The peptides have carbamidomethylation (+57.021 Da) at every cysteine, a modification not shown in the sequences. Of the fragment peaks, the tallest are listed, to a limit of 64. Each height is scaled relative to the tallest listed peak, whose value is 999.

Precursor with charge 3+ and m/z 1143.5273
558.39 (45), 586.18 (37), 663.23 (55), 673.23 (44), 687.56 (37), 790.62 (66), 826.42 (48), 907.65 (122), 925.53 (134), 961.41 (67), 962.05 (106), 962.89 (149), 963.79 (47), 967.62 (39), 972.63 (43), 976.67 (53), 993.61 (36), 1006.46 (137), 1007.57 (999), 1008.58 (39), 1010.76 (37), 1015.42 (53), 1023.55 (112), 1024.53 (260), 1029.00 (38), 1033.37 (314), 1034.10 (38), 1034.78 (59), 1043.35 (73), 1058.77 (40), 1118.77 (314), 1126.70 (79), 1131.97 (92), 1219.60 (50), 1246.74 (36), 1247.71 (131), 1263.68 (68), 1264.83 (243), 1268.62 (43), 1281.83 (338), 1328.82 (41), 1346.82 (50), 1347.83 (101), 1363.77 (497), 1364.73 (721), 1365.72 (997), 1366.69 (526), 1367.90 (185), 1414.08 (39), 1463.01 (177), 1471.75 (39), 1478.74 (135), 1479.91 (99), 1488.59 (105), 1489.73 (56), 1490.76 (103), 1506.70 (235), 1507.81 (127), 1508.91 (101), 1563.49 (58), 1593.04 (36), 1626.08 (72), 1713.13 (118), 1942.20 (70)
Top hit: ESEKENYLSEHCPPLHIPGSMSEVQELCK at M+1 [0.40]; or ESEKENYLSEHCPPLHIPGSMSEVQ[+0.9840]ELCK [0.15]
Precursor neutral mass: 3427.560 Da (M+1 peak)
Explained peaks, assuming the first:
586.18	b5-NH3
907.65	b15++
961.41	y17++
993.61	b8
1023.55	b17-H2O++
1364.73	y12
1478.74	a12
1488.59	b12-H2O
1489.73	b12-H2O M+1
1506.70	b12
1507.81	b12 M+1

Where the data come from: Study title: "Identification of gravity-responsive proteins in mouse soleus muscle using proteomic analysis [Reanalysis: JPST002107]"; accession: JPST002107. The sample material stems from Mus musculus. Digest: trypsin. MS2 spectra: CID, acquired on LTQ Orbitrap Elite. MS2 resolution: low (0.5 m/z tolerance).